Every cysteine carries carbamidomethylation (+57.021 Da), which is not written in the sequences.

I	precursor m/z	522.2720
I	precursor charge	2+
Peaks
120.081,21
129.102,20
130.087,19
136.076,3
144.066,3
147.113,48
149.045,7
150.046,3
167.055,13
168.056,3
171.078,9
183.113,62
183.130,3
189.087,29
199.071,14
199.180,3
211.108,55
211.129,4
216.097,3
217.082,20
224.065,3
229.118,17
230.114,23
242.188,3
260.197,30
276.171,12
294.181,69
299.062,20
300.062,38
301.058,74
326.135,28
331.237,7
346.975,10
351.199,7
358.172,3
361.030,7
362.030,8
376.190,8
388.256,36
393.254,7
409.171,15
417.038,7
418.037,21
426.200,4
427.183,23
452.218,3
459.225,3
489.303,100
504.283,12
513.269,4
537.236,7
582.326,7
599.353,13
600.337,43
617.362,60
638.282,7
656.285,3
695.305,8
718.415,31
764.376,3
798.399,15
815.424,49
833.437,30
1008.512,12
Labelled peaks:
y1 +K 147.113
y2 +L 260.197
y3 +A 331.237
y4 +G 388.256
y5 +T 489.303
y6 +Q 617.362
y7 +T 718.415
y8 +D 833.437
b2 +(pyro)-QV 211.108
b3 +D 326.135
b4 +T 427.183
b6 +QT 656.285
y1-H2O 129.102
y1-NH3 130.087
y2-H2O 242.188
y6-H2O 599.353
y6-NH3 600.337
y7-NH3²⁺ 351.199
y8-H2O 815.424
b4-H2O 409.171
b5-H2O 537.236
b6-H2O 638.282
b7-H2O 695.305
a2 183.113
precursor-H2O²⁺ 513.269
internal DT-CO 189.087
internal DT-H2O 199.071
internal DT 217.082
internal TQ 230.114
internal QTGA 358.172
Interpretation: (pyro)-QVDTQTGALK
Est. probability: 99%
Modified residues: cyclisation to pyroglutamate on the N-terminus | Calculated mass: 1042.5295 Da | Mass error: -0.0 ppm | Cleavages seen: 8 of 9 | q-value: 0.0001 | Protein match: Cytosolic purine 5'-nucleotidase isoform X1 (LOC113497953, A0A7E5VZ43) | Taxon: Trichoplusia ni | Measured neutral mass: 1042.529 Da | Order not fixed by the main ion series: Q1-V2

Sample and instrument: Organisms in this study: Spodoptera frugiperda and Trichoplusia ni. Experimental condition: strain: High Five; material: cells; extract: tryptic peptides, high pH reversed-phase prefractionated; method: MaxQuant Andromeda peak list, HCD FTMS. The proteins had been digested by trypsin. Peaks come from MaxQuant's processed lists, in which most multiply charged fragments are given as 1+.